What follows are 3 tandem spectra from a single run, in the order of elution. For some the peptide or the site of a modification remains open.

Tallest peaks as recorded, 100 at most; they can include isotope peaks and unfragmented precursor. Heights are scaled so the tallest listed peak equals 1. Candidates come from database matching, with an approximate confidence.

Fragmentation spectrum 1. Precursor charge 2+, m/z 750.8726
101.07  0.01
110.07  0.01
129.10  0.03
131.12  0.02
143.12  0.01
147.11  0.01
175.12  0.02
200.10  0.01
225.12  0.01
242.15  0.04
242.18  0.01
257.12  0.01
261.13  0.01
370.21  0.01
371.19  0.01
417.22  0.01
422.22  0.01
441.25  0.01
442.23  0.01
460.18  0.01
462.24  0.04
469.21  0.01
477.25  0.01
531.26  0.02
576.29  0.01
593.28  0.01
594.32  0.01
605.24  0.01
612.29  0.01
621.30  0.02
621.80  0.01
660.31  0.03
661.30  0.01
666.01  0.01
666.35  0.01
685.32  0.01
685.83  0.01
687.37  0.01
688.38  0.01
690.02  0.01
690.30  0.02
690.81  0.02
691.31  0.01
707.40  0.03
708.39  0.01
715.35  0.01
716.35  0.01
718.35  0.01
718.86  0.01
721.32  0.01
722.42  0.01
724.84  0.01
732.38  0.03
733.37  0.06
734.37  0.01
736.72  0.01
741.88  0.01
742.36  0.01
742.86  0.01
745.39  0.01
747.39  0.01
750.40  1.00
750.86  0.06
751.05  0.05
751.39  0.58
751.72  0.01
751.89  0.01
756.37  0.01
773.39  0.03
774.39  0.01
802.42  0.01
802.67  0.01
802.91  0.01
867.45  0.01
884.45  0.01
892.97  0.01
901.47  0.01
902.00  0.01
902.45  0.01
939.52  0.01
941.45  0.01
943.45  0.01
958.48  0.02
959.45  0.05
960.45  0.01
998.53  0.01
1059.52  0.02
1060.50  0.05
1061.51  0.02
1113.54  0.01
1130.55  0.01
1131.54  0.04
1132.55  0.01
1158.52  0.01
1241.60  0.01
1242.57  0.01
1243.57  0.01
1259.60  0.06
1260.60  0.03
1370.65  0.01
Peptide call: LQQATGQ(+0.98)LENNQR
Estimated probability: 0.95
Error: -1.5 ppm; Bonds covered: 9 of 12
Peak identities:
mz,ion
101.07,imm(Q)
175.12,y1
200.10,internal-QA
225.12,b2-NH3
242.15,b2
257.12,internal-QQ
370.21,b3
417.22,y3
441.25,b4
531.26,y4
621.30,y11-H2O(2+)
621.80,y11-H2O(2+) iso1
660.31,y5
661.30,y5 iso1
685.32,y12-H2O(2+)
685.83,y12-H2O(2+) iso1
741.88,precursor-H2O(2+)
742.36,precursor-NH3(2+)
742.86,precursor-NH3(2+) iso1
756.37,y6-NH3
773.39,y6
774.39,y6 iso1
941.45,y8-H2O
959.45,y8
960.45,y8 iso1
1060.50,y9
1061.51,y9 iso1
1113.54,y10-H2O
1131.54,y10
1132.55,y10 iso1
1241.60,y11-H2O
1242.57,y11-NH3
1243.57,y11-NH3 iso1
1259.60,y11
1260.60,y11 iso1
1370.65,y12-NH3

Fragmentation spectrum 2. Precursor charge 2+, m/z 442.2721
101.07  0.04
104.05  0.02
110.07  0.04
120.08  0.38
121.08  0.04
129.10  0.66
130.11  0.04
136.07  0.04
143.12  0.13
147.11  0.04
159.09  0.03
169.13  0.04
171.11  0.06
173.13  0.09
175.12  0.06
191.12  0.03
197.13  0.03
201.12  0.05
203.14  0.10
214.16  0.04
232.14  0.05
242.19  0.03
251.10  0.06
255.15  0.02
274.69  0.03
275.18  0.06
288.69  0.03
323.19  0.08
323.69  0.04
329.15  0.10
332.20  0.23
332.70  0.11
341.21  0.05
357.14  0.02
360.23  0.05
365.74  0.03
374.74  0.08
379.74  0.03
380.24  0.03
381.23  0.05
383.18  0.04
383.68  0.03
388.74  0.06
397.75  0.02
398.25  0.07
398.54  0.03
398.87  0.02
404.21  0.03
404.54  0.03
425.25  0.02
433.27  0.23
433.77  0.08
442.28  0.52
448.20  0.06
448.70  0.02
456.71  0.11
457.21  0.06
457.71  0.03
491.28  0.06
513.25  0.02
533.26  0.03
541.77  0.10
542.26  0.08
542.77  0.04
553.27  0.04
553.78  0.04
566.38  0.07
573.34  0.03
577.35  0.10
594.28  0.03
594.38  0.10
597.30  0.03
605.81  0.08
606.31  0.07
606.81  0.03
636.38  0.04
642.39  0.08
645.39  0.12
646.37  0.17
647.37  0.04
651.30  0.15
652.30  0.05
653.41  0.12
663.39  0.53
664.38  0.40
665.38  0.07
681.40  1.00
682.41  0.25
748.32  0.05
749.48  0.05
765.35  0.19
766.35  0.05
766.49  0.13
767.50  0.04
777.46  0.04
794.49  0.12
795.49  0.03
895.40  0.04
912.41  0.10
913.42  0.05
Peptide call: QLRPVSIA
Estimated probability: 0.98
Error: +1.1 ppm; Bonds covered: 5 of 7; Cleavage: one end was not made by the enzyme
Peak identities:
mz,ion
101.07,a1
169.13,internal-PV-CO
173.13,internal-SI-CO
197.13,internal-PV
201.12,internal-SI
203.14,y2
214.16,a2
288.69,b5-H2O(2+)
332.20,b6-H2O(2+)
332.70,b6-NH3(2+)
341.21,b6(2+)
381.23,b3-NH3
388.74,b7-H2O(2+)
397.75,b7(2+)
398.25,b3
433.27,precursor-H2O(2+)
433.77,precursor-H2O(2+) iso1
566.38,a5
577.35,b5-NH3
594.38,b5
642.39,y6
653.41,a6
663.39,b6-H2O
664.38,b6-NH3
681.40,b6
682.41,b6 iso1
766.49,a7
767.50,a7 iso1
777.46,b7-NH3
794.49,b7
795.49,b7 iso1

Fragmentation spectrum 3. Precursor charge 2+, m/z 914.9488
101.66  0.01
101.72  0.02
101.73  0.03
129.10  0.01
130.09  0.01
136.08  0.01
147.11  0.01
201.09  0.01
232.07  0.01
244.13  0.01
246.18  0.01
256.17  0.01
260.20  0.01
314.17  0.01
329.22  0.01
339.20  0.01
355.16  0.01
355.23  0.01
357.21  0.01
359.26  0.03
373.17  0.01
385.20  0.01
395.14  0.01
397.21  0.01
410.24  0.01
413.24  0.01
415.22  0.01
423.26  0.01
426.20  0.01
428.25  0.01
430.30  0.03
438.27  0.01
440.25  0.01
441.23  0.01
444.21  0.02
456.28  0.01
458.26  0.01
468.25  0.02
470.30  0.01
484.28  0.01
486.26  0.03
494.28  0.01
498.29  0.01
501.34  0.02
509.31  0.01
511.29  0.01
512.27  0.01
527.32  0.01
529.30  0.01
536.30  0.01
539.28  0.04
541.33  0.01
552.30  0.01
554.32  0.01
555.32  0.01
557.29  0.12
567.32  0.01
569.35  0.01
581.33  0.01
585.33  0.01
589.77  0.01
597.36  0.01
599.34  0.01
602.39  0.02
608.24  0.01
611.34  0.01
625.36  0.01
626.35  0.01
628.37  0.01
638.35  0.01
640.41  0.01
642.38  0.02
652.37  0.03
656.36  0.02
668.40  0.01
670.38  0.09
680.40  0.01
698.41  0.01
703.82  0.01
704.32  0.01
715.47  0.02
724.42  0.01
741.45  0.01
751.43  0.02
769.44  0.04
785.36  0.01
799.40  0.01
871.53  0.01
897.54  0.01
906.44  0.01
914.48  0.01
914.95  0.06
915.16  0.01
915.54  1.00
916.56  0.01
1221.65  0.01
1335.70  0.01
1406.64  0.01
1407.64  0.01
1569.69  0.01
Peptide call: C(+71.04)GYVNPDRTTVEYIK
Estimated probability: 0.40
Peak identities:
mz,ion
129.10,y1-H2O
130.09,y1-NH3
136.08,imm(Y)
147.11,y1
232.07,b2
260.20,y2
395.14,b3
423.26,y3
552.30,y4
589.77,b10(2+)
608.24,b5
611.34,y10(2+)
703.82,b12(2+)
704.32,b12(2+) iso1
785.36,b13(2+)
799.40,y13(2+)
906.44,precursor-NH3(2+)
914.95,precursor(2+)
1221.65,y10
1335.70,y11
1406.64,b12
1407.64,b12 iso1
1569.69,b13

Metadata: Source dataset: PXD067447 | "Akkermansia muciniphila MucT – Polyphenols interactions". Derived from Akkermansia muciniphila ATCC BAA-835. Recorded for this sample: strain: MucT (ATCC BAA-835); material: cells; medium: basal medium; treatment: vehicle control; time: 21 h. Proteins were proteolysed with trypsin. Instrument: Orbitrap Exploris 480 (fragmentation by HCD).